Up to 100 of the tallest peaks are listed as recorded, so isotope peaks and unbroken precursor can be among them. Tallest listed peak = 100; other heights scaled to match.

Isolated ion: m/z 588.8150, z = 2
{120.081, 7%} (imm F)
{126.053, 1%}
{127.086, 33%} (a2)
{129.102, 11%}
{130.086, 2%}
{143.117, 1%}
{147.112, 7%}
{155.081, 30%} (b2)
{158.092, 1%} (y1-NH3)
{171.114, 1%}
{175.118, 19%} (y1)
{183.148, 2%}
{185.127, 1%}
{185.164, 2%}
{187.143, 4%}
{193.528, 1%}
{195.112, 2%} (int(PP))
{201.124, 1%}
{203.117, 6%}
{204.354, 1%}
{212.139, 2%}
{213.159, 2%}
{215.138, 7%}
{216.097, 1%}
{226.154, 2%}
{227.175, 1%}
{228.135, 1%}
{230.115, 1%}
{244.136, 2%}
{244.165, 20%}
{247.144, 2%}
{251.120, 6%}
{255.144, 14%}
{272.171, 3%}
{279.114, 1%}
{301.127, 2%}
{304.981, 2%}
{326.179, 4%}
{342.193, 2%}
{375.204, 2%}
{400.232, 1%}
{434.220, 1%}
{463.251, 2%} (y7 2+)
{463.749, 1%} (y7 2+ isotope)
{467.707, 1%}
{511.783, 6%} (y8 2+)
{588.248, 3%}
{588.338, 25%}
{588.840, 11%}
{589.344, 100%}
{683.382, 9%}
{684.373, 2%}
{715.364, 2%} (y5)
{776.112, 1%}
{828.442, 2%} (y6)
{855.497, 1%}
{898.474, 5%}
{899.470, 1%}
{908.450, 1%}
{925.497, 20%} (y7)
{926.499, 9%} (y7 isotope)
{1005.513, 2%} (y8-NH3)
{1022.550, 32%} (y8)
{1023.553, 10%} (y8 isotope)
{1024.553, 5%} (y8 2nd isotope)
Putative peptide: GPPPLFQQHR, probability 0.95
PTMs: none; Monoisotopic mass: 1175.6200 Da; Mass error: -3.8 ppm; Matched intensity: 39%; Taxon: Mus musculus; Observed mass: 1175.615 Da

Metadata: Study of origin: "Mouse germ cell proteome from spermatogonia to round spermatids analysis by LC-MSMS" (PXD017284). The sample derives from Mus musculus. Sample conditions: material: male germ cells; fraction: fraction 5. Proteins were subjected to digestion with trypsin. Fragmentation by HCD; spectra measured on Q Exactive HF.